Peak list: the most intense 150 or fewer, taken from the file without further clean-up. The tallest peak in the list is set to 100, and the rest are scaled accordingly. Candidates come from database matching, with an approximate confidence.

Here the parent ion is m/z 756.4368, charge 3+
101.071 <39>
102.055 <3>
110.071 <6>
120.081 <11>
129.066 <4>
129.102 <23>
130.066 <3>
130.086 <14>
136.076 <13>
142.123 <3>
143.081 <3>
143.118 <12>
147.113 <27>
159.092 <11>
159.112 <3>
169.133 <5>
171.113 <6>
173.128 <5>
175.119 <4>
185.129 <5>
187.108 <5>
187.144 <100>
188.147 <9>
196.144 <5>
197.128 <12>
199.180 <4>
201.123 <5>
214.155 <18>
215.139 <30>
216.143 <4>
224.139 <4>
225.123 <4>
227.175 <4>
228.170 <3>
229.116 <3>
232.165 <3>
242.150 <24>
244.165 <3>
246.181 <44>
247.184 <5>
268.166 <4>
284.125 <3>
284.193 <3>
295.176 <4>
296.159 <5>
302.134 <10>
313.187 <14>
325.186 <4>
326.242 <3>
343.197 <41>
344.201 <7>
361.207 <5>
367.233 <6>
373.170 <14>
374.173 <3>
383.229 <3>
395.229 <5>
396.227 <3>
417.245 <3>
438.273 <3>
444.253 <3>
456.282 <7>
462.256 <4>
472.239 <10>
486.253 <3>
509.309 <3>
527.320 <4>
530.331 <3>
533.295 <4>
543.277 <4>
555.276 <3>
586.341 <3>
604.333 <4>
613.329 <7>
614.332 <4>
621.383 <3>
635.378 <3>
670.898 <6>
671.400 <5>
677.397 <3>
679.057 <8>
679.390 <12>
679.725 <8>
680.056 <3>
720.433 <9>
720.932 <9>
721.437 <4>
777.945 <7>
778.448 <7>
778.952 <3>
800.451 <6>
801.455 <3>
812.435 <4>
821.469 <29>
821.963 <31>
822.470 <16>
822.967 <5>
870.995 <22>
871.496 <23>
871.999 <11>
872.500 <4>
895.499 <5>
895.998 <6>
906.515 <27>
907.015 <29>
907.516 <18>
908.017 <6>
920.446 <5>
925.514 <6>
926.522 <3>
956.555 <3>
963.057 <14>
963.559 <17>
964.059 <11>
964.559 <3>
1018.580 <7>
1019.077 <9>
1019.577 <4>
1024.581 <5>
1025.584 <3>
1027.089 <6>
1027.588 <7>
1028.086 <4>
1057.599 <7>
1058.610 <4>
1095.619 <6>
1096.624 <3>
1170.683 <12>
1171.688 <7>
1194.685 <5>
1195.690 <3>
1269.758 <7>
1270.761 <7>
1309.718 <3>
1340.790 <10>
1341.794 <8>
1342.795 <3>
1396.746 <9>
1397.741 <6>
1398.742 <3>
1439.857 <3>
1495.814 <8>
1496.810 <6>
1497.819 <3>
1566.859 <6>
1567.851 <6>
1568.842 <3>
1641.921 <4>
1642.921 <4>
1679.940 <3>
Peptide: TIQLAVSDVAVLTRPVAATDVK [0.99]
PTMs: none; Cleavages seen: 19 of 21; From protein: LD24793p (Ref1, Q9V3E7); Position in protein: 180-201; Species: Drosophila melanogaster; Observed mass: 2266.289 Da
Peaks accounted for:
- 147.11: y1
- 246.18: y2
- 361.21: y3
- 462.26: y4
- 533.30: y5
- 604.33: y6
- 800.45: y8
- 956.56: y9
- 1057.60: y10
- 1170.68: y11
- 1269.76: y12
- 635.38: y12++
- 1340.79: y13
- 670.90: y13++
- 1439.86: y14
- 720.43: y14++
- 777.95: y15++
- 1641.92: y16
- 821.47: y16++
- 871.00: y17++
- 906.52: y18++
- 963.06: y19++
- 1027.09: y20++
- 215.14: b2
- 343.20: b3
- 456.28: b4
- 527.32: b5
- 129.10: y1-H2O
- 130.09: y1-NH3
- 228.17: y2-H2O
- 1018.58: y20-NH3++
- 197.13: b2-H2O
- 325.19: b3-H2O
- 438.27: b4-H2O
- 509.31: b5-H2O
- 187.14: a2
- 143.08: int AA
- 143.12: int AV-CO
- 159.11: int VS-CO
- 171.11: int AV
- 185.13: int LA
- 187.11: int VS
- 214.16: int IQ-CO
- 242.15: int IQ
- 268.17: int PVA
- 284.13: int VSD-H2O
- 302.13: int VSD
- 313.19: int QLA
- 373.17: int AVSD
- 555.28: int PVAATD
- 101.07: immonium Q
- 188.15: a2 iso1
- 216.14: b2 iso1
- 247.18: y2 iso1
- 344.20: b3 iso1
- 374.17: int AVSD iso1
- 671.40: y13++ iso1
- 720.93: y14++ iso1
- 721.44: y14++ iso2
- 778.45: y15++ iso1
- 778.95: y15++ iso2
- 801.46: y8 iso1
- 871.50: y17++ iso1
- 872.00: y17++ iso2
- 872.50: y17++ iso3
- 907.02: y18++ iso1
- 907.52: y18++ iso2
- 908.02: y18++ iso3
- 963.56: y19++ iso1
- 964.06: y19++ iso2
- 964.56: y19++ iso3
- 1019.08: y20-NH3++ iso1
- 1019.58: y20-NH3++ iso2
- 1027.59: y20++ iso1
- 1028.09: y20++ iso2
- 1058.61: y10 iso1
- 1171.69: y11 iso1
- 1270.76: y12 iso1
- 1341.79: y13 iso1
- 1342.80: y13 iso2
- 1642.92: y16 iso1

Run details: The sample is from Drosophila melanogaster. The protease used was trypsin. MS instrument: Q Exactive | fragmentation: HCD.